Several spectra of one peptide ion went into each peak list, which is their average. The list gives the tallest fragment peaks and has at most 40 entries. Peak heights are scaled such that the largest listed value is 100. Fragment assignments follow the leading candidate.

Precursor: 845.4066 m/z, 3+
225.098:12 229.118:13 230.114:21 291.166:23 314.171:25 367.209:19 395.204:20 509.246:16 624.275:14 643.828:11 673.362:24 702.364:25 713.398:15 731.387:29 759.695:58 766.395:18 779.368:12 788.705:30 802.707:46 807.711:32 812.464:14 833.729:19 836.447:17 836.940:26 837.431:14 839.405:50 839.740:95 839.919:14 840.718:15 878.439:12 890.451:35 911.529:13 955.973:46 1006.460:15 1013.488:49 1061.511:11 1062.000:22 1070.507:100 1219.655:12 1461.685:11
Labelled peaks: 225.10 (int. SH), 367.21 (a(4)), 395.20 (b(4)), 509.25 (b(5)), 624.28 (b(6)), 673.36 (y(13)++), 759.70 (y(21)+++), 766.40 (y(15)++), 788.71 (y(22)+++), 807.71 (y(23)+++), 839.41 (prec-H2O+++), 839.74 (prec-H2O+++ M+1), 890.45 (y(17)++), 955.97 (y(18)++), 1013.49 (y(19)++), 1061.51 (y(20)-H2O++), 1062.00 (y(20)-NH3++), 1070.51 (y(20)++)
Top candidate: LGSHNDMTFGEGTSSRAPLRDSAK
Probability: 90%
Elemental formula: C104H168N34O38S | Calculated monoisotopic mass: 2533.1979 Da | Share of listed intensity explained: 62% | Backbone bonds with an ion: 9 of 23 | From protein: Antigen 43 (flu, P39180) | Position in protein: 924-947 | Organism: Escherichia coli

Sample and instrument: Sample organism: Escherichia coli. Fragmented by HCD.